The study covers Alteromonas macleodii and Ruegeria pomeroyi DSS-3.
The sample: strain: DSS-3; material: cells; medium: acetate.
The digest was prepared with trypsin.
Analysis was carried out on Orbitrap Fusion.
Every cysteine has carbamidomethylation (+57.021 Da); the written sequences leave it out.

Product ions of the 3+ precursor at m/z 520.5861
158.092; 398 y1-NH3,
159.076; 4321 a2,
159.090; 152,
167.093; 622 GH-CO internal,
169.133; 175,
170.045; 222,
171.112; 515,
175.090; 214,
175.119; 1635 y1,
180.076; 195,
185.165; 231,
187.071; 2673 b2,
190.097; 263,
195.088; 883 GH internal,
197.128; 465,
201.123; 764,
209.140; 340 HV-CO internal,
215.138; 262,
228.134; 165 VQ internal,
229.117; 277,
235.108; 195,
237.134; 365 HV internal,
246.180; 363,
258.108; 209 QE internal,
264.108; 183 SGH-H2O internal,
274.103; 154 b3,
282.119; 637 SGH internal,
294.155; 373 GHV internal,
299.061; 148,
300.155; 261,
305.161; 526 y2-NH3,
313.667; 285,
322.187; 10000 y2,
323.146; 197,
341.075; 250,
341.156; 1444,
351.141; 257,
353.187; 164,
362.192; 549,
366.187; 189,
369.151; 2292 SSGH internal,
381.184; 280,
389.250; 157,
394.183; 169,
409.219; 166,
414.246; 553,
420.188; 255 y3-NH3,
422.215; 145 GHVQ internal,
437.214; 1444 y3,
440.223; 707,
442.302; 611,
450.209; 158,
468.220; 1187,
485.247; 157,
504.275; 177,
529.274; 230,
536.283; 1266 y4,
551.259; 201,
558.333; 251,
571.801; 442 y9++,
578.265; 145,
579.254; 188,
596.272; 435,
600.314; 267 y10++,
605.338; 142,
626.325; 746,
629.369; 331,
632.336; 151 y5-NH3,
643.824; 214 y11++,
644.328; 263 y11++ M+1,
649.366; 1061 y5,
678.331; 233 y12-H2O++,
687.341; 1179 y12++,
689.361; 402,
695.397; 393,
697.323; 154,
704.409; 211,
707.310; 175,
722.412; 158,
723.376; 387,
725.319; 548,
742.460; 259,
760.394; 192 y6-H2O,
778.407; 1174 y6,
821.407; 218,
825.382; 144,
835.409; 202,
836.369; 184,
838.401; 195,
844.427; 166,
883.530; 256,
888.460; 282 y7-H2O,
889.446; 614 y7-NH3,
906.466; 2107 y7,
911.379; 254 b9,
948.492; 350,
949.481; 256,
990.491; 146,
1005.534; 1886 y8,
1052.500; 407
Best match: GESSGHVQELVDFR
Chance of being right: 99%
Other possibilities: nothing close
Mass error: -0.7 ppm | Share of listed intensity explained: 66% | Backbone bonds with an ion: 12 of 13 | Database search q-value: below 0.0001 | Taxon: Ruegeria pomeroyi | Stretches of unproven order: G1-E2